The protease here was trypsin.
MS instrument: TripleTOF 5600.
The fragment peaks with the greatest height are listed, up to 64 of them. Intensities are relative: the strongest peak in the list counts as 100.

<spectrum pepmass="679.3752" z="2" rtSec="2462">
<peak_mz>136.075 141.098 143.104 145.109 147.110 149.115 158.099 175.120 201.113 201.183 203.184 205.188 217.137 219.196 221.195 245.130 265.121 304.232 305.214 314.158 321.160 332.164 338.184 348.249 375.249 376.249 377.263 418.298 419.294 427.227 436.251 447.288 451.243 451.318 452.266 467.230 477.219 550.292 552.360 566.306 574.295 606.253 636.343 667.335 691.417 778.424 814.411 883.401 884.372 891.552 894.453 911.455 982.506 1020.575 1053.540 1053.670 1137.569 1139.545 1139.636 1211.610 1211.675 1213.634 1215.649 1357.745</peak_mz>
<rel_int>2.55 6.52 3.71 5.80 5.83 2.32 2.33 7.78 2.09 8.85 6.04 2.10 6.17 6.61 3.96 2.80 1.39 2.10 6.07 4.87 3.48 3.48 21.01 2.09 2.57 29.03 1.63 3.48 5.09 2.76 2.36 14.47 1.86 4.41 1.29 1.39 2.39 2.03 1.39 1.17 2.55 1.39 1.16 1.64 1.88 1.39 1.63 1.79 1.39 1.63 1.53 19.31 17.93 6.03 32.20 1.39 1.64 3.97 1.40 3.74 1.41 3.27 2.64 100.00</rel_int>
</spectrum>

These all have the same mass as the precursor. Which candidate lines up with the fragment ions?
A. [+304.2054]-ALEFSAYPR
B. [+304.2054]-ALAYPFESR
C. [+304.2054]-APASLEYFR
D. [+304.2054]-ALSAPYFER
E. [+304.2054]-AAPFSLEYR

E, that is, [+304.2054]-AAPFSLEYR.

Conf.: confident, 99%
Ions assigned:
136.075,imm. Y
175.120,y1
305.214,intact tag
321.160,y2-NH3
332.164,int. PFS
338.184,y2
348.249,a1
376.249,b1
419.294,a2
447.288,b2
467.230,y3
574.295,int. PFSLE
667.335,y5
691.417,b4
814.411,y6
894.453,y7-NH3
911.455,y7
982.506,y8
1020.575,b7
1357.745,parent